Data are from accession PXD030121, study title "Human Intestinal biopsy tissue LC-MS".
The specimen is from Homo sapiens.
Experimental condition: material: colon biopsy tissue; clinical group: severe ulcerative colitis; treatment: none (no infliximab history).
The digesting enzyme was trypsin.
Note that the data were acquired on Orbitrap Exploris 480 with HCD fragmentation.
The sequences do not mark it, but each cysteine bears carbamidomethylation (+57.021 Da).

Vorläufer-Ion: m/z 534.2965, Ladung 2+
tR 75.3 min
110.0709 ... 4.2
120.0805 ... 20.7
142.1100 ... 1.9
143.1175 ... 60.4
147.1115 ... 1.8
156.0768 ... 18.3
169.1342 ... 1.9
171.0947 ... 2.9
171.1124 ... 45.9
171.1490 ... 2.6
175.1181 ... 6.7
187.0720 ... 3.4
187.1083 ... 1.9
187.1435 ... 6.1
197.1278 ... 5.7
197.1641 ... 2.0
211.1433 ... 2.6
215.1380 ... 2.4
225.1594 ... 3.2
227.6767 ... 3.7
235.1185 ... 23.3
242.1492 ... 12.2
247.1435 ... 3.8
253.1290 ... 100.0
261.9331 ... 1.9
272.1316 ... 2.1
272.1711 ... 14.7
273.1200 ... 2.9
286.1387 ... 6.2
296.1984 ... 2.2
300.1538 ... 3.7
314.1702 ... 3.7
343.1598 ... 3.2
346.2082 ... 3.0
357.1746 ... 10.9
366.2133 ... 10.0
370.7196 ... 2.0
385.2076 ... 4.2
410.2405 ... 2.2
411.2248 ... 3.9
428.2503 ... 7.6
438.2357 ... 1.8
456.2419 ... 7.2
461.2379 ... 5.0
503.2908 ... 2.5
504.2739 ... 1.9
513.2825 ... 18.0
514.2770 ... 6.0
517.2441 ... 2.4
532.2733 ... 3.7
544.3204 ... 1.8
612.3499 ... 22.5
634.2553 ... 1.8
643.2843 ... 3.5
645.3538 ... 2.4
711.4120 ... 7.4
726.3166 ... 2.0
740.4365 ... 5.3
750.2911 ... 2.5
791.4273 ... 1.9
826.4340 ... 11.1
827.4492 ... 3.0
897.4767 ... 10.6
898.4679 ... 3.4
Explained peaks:
  110.0709 immonium H
  120.0805 immonium F
  143.1175 a2
  156.0768 y1
  171.1124 b2
  187.0720 int(AD)
  211.1433 int(LP)
  235.1185 y2-18
  242.1492 b3
  247.1435 int(VF)
  253.1290 y2
  286.1387 int(ADV)
  300.1538 int(LAD)
  314.1702 int(DVV)
  357.1746 b4
  366.2133 y3
  385.2076 int(ADVV)
  428.2503 a5
  438.2357 b5-18
  456.2419 b5
  461.2379 int(DVVF)
  513.2825 y4
  612.3499 y5
  711.4120 y6
  826.4340 y7
  897.4767 y8
First choice: GLADVVFLPH, probability 0.99
Calculated mass: 1066.5811 Da
Precursor mass error: -2.5 ppm
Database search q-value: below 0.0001
From protein: Collagen alpha-1(VII) chain (COL7A1, Q02388)
Protein positions: 1051-1060
Neutral mass: 1066.578 Da
Order taken from the database: G1-L2